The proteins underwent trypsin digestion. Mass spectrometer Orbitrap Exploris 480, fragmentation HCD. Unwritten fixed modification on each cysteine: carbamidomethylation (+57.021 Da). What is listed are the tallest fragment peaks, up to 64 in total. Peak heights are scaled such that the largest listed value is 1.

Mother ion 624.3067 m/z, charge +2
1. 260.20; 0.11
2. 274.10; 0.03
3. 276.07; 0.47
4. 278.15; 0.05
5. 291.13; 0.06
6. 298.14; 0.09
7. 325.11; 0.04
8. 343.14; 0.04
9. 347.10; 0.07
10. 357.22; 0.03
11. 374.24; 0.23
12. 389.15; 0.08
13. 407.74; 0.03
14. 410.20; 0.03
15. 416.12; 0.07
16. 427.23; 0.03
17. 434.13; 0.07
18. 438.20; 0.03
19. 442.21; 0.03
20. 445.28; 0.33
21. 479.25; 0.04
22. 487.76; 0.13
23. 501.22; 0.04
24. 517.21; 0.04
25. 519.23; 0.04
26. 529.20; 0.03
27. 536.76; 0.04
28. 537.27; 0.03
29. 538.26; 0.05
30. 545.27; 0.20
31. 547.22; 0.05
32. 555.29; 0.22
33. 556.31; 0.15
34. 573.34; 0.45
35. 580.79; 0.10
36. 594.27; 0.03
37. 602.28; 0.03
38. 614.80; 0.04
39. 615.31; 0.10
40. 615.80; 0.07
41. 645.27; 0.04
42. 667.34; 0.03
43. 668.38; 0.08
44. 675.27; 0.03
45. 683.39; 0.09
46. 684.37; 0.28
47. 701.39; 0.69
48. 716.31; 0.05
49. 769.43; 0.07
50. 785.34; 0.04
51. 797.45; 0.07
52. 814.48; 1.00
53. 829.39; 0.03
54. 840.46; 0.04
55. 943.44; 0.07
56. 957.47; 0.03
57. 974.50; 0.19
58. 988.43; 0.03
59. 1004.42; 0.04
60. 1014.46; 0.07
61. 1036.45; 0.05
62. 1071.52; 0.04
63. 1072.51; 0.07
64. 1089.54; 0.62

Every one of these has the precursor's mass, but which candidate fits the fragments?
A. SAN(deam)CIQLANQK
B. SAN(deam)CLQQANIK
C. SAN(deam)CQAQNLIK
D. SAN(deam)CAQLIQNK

B.

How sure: 99%
Fragment matches:
260.20: y2
374.24: y3
445.28: y4
573.34: y5
701.39: y6
814.48: y7
407.74: y7²⁺
974.50: y8
487.76: y8²⁺
1089.54: y9
545.27: y9²⁺
580.79: y10²⁺
274.10: b3
434.13: b4
547.22: b5
675.27: b6
357.22: y3-NH3
556.31: y5-NH3
684.37: y6-NH3
797.45: y7-NH3
479.25: y8-NH3²⁺
1072.51: y9-NH3
536.76: y9-NH3²⁺
416.12: b4-H2O
529.20: b5-H2O
519.23: a5
615.31: parent-H2O²⁺
615.80: parent-NH3²⁺
276.07: int N(deam)C
347.10: int AN(deam)C
389.15: int N(deam)CL
427.23: int QANI
442.21: int QQAN
517.21: int N(deam)CLQ